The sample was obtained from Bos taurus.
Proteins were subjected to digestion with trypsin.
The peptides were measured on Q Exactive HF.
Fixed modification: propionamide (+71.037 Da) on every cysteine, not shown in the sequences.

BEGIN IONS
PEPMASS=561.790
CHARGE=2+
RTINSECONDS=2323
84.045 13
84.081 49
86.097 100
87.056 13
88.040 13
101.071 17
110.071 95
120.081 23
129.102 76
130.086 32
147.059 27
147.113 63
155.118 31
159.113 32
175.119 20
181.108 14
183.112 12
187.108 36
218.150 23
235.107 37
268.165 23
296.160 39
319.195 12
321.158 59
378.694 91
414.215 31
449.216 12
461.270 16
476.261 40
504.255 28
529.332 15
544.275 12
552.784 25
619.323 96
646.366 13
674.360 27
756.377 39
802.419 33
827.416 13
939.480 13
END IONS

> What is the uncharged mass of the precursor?
That works out to 1121.565 Da: (m/z − 1.00728) × 2.

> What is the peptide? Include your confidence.
[-17.0265]-QALAHGLQCK
Conf.: 0.99

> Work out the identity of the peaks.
{"86.097": "imm L/I", "619.323": "y5", "110.071": "imm H", "378.694": "y6^2", "129.102": "y1-18", "147.113": "y1", "321.158": "y2", "84.081": "imm K-17", "476.261": "a5", "296.160": "b3", "756.377": "y6", "802.419": "b8", "130.086": "y1-17", "414.215": "y7^2", "504.255": "b5", "674.360": "b7", "552.784": "parent-18^2", "268.165": "a3", "101.071": "imm Q", "827.416": "y7", "84.045": "a1", "646.366": "a7", "449.216": "y3"}

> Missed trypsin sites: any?
None were missed.

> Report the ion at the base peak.
Identity of m/z 86.097: imm L/I - the immonium ion of leucine or isoleucine.